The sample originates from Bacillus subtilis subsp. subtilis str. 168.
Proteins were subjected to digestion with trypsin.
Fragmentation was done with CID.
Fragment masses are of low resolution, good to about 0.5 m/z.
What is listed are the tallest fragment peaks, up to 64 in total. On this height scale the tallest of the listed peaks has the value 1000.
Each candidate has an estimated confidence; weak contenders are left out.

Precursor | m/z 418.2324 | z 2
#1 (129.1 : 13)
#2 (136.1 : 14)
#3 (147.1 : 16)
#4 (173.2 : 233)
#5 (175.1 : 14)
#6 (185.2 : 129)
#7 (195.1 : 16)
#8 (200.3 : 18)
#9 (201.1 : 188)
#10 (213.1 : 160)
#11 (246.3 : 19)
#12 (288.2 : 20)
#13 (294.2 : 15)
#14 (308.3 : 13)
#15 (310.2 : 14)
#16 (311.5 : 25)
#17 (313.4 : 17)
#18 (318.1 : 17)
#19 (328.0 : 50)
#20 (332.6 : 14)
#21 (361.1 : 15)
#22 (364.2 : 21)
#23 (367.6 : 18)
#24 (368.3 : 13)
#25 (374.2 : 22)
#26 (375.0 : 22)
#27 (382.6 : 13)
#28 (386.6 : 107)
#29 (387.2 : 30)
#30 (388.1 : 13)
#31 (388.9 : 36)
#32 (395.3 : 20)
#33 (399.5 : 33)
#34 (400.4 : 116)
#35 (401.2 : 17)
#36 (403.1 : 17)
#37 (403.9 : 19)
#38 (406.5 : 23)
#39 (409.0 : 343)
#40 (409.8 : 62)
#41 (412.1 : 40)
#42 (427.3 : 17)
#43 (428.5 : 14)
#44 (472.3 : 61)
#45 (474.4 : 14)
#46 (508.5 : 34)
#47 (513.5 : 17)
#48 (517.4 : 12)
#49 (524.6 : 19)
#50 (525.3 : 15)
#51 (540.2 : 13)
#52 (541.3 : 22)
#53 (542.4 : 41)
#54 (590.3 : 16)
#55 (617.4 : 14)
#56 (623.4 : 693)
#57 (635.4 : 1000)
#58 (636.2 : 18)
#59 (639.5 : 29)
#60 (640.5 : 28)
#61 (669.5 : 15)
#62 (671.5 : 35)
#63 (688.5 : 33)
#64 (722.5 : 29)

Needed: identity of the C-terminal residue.
The residue is lysine (K).

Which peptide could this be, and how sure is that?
{"TVYPLDK": "fairly high, 95%"}

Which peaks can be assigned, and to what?
635.4 y5 | 409.0 precursor-H2O(2+) | 173.2 a2 | 201.1 b2 | 472.3 y4 | 671.5 b6-H2O | 364.2 b3 | 636.2 y5+i

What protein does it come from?
2-oxoisovalerate dehydrogenase subunit beta (bfmBAB, P37941), residues 238 to 244.

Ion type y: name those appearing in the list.
y4 and y5.